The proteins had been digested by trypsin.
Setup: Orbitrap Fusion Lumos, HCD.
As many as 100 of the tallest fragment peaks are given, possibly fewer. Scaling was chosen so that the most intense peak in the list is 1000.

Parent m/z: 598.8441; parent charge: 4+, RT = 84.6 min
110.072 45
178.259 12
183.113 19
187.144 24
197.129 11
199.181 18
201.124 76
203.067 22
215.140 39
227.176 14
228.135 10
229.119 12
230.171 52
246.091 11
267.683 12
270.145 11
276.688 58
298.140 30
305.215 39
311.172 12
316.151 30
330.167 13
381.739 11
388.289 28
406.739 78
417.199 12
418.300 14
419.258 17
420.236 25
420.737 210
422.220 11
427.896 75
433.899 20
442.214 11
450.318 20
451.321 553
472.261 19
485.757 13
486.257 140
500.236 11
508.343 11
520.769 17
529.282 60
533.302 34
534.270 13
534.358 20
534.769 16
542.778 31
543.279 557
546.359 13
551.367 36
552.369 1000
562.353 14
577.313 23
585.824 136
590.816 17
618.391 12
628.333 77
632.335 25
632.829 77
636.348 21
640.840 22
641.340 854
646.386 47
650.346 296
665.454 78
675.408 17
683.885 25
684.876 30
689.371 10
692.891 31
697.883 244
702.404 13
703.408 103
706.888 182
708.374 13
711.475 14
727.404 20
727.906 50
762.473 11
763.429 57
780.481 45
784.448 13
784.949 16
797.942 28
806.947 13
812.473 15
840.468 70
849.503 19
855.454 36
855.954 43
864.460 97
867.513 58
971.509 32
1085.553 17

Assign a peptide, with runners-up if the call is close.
{"(+304.21)-NGGLGHMNITLLSDITK(+304.21)": "confident"}

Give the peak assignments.
110.072: imm. H
183.113: internal-LS-H2O
187.144: internal-IT-CO
197.129: internal-IT-H2O
199.181: internal-LL-CO
201.124: internal-LS
203.067: internal-SD
215.140: internal-IT
227.176: internal-LL
228.135: internal-NI
229.119: internal-DI
246.091: internal-MN
267.683: y2-H2O^2+
276.688: y2^2+
298.140: internal-LSD-H2O
305.215: whole tag
316.151: internal-LSD
330.167: internal-DIT
381.739: y4-H2O^2+
417.199: internal-SDIT
419.258: b1
420.737: b6^2+
451.321: y1
486.257: b7^2+
533.302: b3
534.270: b8-H2O^2+
534.358: y2-H2O
534.769: b8-NH3^2+
543.279: b8^2+
552.369: y2
590.816: b9-H2O^2+
618.391: a4
641.340: b10-H2O^2+
646.386: b4
650.346: b10^2+
665.454: y3
697.883: b11-H2O^2+
703.408: b5
706.888: b11^2+
762.473: y4-H2O
763.429: b12^2+
780.481: y4
797.942: b13-H2O^2+
806.947: b13^2+
812.473: a6
840.468: b6
849.503: y5-H2O
855.454: b14-H2O^2+
855.954: b14-NH3^2+
864.460: b14^2+
867.513: y5
971.509: b7
1085.553: b8

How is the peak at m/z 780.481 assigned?
The signal at m/z 780.481 corresponds to y4, namely the last 4 residues (DITK), charge 1+.

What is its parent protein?
Thioredoxin-dependent peroxide reductase, mitochondrial (Prdx3, P20108), residues 151 to 167 (shared; other genes: 1).

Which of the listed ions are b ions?
b1, b3, b4, b5, b6, b7, b8, b10, b11, b12, b13 and b14.

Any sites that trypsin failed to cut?
Zero missed sites.